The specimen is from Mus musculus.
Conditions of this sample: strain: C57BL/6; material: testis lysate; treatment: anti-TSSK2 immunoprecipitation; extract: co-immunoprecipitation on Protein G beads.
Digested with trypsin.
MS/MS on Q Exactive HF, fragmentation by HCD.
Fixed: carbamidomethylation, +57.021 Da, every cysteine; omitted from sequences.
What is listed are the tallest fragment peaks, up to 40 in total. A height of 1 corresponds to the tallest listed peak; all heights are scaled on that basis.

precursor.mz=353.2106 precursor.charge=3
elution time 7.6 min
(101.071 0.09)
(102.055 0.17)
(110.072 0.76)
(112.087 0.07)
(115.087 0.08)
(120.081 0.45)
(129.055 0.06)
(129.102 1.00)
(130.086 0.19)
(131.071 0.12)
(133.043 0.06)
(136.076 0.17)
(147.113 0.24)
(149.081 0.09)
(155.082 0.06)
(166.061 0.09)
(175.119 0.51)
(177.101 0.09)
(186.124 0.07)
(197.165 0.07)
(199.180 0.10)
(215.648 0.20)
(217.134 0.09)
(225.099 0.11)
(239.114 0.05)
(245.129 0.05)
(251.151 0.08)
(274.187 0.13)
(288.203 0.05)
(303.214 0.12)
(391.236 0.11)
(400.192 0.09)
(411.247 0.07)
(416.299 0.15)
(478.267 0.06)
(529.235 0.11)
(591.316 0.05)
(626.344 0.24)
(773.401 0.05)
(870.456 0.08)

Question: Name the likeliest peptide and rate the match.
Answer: {"RQDELIRK": "85%"}

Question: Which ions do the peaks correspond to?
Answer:
* 147.113 = y1
* 303.214 = y2
* 416.299 = y3
* 400.192 = b3
* 529.235 = b4
* 129.102 = y1-H2O
* 130.086 = y1-NH3
* 101.071 = Imm-Q
* 102.055 = Imm-E
* 112.087 = Imm-R-NH3

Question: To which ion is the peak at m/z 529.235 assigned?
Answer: The ion observed at m/z 529.235 is b4. It represents the first 4 residues (RQDE), charge 1+.

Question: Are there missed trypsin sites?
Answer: 2, after R1 and R7.

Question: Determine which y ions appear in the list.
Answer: y1, y2 and y3.

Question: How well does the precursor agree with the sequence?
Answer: Calculation gives m/z 353.2086, hence an error of +5.6 ppm.